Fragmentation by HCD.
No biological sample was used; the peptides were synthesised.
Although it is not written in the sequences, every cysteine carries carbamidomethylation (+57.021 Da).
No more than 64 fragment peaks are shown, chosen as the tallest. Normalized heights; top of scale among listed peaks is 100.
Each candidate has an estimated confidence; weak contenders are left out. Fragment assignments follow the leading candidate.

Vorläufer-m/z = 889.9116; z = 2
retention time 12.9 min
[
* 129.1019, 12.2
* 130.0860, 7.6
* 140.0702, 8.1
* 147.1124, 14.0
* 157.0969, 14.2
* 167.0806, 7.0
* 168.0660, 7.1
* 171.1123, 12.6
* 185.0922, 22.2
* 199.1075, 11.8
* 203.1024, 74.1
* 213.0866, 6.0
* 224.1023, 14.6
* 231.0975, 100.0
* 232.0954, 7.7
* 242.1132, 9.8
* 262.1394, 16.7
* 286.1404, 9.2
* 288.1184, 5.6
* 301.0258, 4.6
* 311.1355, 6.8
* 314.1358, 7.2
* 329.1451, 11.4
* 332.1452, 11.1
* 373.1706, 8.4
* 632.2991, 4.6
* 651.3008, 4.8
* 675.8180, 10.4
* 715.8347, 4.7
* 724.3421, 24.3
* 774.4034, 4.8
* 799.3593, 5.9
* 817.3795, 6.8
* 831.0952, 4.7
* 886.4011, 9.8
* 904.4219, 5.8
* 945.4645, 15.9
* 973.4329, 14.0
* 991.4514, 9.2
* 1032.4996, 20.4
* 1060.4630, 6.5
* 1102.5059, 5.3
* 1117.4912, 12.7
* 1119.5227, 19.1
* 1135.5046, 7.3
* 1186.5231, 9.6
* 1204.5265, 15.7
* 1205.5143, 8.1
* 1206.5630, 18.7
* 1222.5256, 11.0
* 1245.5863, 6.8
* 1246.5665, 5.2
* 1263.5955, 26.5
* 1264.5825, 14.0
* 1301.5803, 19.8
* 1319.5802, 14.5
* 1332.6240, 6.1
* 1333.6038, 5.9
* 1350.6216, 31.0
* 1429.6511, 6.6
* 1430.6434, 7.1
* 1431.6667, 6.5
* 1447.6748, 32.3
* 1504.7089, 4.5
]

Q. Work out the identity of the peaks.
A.
147.1124,y1+ +K
262.1394,y2+ +D
774.4034,y6+
945.4645,y8+ +GN
1032.4996,y9+ +S
1206.5630,y11+ +SS
1263.5955,y12+ +G
632.2991,y12++
1350.6216,y13+ +S
675.8180,y13++
1447.6748,y14+ +P
724.3421,y14++
231.0975,b2+ +TE
332.1452,b3+ +T
129.1019,y1-H2O+
130.0860,y1-NH3+
373.1706,y3-H2O+
1102.5059,y10-NH3+
1245.5863,y12-H2O+
1246.5665,y12-NH3+
1332.6240,y13-H2O+
1333.6038,y13-NH3+
1429.6511,y14-H2O+
1430.6434,y14-NH3+
715.8347,y14-NH3++
213.0866,b2-H2O+
314.1358,b3-H2O+
203.1024,a2+
157.0969,internal PS-CO
167.0806,internal PS-H2O
171.1123,internal TP-CO
185.0922,internal PS
199.1075,internal TP
224.1023,internal PSG-H2O
242.1132,internal PSG
286.1404,internal TPS
329.1451,internal PSGS

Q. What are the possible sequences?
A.
1. TETPSGSSSGNNRIEDK	confident

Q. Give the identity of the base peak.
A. m/z: 231.0975 | Ion: b2+ | Description: the first 2 residues (TE), charge 1+

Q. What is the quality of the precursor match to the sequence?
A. Compared with the calculated m/z (889.9112), the error amounts to +0.4 ppm.

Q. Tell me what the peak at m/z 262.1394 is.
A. The annotation at m/z 262.1394 is y2+, which stands for the last 2 residues (DK), charge 1+.